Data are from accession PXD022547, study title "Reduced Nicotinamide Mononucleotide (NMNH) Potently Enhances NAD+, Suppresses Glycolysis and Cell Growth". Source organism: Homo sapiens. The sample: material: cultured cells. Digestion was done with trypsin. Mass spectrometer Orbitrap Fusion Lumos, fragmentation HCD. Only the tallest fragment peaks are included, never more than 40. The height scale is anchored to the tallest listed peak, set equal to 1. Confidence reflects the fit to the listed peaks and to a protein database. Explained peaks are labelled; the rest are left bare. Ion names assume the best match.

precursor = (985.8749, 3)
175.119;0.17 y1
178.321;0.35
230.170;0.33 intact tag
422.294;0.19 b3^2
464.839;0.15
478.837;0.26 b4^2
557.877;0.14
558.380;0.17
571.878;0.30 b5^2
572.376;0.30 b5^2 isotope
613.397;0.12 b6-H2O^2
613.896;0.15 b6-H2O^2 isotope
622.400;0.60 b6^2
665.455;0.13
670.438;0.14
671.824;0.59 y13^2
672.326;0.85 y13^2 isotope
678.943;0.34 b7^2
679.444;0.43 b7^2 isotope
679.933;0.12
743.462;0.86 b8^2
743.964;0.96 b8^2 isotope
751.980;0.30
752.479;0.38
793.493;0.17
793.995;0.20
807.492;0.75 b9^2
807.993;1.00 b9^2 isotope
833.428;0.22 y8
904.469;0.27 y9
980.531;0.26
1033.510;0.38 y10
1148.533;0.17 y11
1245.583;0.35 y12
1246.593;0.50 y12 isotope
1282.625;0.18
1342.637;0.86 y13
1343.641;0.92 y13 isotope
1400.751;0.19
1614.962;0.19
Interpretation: [+229.1629]-KK[+229.1629]QIWTLEQPPDEAGSAAVC[+57.0215]LR
Estimated confidence: very strong
Modified residues: a TMT 6/10/11-plex tag on the N-terminus, a TMT 6/10/11-plex tag on K2 and carbamidomethylation on C20
Formula: C125[13C]8H217N33[15N]2O38S
Theoretical neutral mass: 2954.6054 Da
Precursor error: -0.8 ppm
Matched intensity: 79%
Bond coverage: 13 of 21
Protein: Fascin (FSCN1, Q16658)
Location: 42-63
Species: Homo sapiens
Measured neutral mass: 2954.603 Da
Order not shown by the fragments: K1-Q3, G15-L21